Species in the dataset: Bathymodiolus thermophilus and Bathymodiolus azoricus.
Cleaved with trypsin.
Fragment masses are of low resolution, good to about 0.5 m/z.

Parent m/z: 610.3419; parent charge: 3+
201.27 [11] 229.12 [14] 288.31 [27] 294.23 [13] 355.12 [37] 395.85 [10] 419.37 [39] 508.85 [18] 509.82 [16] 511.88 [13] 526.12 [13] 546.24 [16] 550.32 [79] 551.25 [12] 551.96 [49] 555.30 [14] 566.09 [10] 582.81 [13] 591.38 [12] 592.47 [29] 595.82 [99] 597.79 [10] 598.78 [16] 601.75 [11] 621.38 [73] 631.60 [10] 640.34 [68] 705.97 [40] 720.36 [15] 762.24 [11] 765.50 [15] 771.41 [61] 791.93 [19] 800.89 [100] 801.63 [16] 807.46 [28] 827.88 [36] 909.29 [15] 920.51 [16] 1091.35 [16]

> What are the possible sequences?
DIANPLATILSVAMMLR 0.95

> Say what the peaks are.
288.31 → y2
419.37 → y3
550.32 → y4
621.38 → y5
720.36 → y6
807.46 → y7
920.51 → y8
765.50 → y14^2+
800.89 → y15^2+
229.12 → b2
511.88 → b10^2+
555.30 → b11^2+
640.34 → b13^2+
705.97 → b14^2+
771.41 → b15^2+
827.88 → b16^2+
791.93 → y15-H2O^2+
595.82 → b12-H2O^2+
631.60 → b13-H2O^2+
551.25 → y4 isotope

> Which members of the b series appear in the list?
b2, b10, b11, b13, b14, b15 and b16.

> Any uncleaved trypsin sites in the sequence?
The peptide contains none.

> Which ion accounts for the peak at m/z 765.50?
That's y14^2+ at m/z 765.50, in other words the last 14 residues (NPLATILSVAMMLR), charge 2+.

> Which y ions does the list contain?
y2, y3, y4, y5, y6, y7, y8, y14 and y15.